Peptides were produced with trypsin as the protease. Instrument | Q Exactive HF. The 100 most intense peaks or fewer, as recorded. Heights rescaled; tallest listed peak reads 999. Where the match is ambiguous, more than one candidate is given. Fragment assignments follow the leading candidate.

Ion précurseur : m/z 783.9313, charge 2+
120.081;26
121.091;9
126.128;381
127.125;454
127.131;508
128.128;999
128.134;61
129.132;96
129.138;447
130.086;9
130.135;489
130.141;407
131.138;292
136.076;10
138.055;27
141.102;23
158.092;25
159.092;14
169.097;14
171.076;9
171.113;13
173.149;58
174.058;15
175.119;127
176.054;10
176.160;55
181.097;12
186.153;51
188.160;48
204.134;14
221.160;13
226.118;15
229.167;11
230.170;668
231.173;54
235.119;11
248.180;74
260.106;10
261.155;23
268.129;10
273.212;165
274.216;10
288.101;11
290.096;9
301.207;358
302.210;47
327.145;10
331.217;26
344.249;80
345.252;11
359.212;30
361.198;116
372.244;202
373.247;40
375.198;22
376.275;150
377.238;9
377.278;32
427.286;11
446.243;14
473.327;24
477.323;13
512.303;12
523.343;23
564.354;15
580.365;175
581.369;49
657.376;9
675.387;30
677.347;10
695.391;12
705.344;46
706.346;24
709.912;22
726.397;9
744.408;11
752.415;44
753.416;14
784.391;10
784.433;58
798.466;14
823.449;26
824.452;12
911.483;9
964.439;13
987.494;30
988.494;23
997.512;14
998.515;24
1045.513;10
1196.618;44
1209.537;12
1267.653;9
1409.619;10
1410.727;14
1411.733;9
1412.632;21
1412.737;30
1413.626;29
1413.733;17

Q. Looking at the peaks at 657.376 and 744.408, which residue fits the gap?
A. Gap 87.032: serine (S), residue mass 87.032.

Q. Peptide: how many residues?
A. A total of 12 residues.

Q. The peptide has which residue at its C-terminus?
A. Lysine [K].

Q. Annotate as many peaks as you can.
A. 128.128: tag reporter; 230.170: intact tag; 127.131: tag reporter; 130.135: tag reporter; 127.125: tag reporter; 129.138: tag reporter; 130.141: tag reporter; 126.128: tag reporter; 301.207: b1; 131.138: tag reporter; 372.244: b2; 580.365: y3; 273.212: a1; 376.275: y1; 129.132: tag reporter; 344.249: a2; 128.134: tag reporter; 231.173: intact tag 13C; 581.369: y3 13C; 302.210: b1 13C; 752.415: y5; 373.247: b2 13C; 377.278: y1 13C; 987.494: b9; 120.081: immonium F; 823.449: y6; 988.494: b9 13C; 523.343: y2; 997.512: y8; 753.416: y5 13C; 824.452: y6 13C; 695.391: y4; 345.252: a2 13C; 744.408: b6; 274.216: a1 13C; 726.397: b6-H2O; 657.376: b5

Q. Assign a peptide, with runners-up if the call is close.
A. [+229.1629]-AAPTSSAGDGFK[+229.1629], 0.99